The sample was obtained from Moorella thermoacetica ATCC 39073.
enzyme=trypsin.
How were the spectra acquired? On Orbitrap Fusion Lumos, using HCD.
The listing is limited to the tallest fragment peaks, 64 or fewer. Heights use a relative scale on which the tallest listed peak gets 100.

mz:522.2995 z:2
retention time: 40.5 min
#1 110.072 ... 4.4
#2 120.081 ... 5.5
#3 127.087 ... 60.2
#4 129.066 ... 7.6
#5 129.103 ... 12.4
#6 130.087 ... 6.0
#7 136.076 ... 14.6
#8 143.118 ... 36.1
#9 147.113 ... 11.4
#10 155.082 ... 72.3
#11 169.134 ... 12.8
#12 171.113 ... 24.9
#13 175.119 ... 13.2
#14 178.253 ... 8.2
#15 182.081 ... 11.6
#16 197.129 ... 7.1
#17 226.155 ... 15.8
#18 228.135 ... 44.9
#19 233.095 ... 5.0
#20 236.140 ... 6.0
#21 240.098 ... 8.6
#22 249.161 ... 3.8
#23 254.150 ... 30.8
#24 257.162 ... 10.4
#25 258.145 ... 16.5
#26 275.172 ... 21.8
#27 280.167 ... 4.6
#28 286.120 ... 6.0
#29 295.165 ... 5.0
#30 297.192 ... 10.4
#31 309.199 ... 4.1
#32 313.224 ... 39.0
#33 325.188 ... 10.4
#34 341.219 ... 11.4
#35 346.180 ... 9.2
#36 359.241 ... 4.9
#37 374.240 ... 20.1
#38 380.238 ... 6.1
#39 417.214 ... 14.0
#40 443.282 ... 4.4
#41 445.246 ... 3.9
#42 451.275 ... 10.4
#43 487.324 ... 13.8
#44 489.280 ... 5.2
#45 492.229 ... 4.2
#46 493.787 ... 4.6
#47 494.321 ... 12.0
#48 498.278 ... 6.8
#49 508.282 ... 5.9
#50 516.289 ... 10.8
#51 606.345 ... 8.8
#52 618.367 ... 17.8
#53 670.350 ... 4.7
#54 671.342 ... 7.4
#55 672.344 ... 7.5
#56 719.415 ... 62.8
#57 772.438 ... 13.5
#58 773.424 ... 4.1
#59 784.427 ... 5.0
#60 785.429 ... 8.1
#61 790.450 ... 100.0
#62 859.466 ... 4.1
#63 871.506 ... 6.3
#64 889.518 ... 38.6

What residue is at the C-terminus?
Lysine, K.

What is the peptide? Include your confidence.
GPVATMLVQK
Confidence in the match: firm
Alternative assignments: none in contention

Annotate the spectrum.
mz,ion
790.450,y7
155.082,b2
719.415,y6
127.087,a2
228.135,int VQ
889.518,y8
143.118,int VA-CO
254.150,b3
171.113,int VA
275.172,y2
374.240,y3
618.367,y5
258.145,y2-NH3
226.155,a3
417.214,int ATML
487.324,y4
772.438,y7-H2O
169.134,int PV-CO
129.103,y1-H2O
341.219,int LVQ
147.113,y1
257.162,y2-H2O
325.188,b4
297.192,a4
346.180,int TML
197.129,int PV
871.506,y8-H2O
236.140,b3-H2O
130.087,y1-NH3
233.095,int TM
493.787,y9(2+)
773.424,y7-NH3
445.246,int TMLV

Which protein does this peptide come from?
Translation initiation factor IF-2 (infB, Q2RJM5), residues 593 to 602 (not unique: other genes encoding it, 1).

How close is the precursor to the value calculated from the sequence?
Calculation gives m/z 522.2995, hence an error of -0.1 ppm.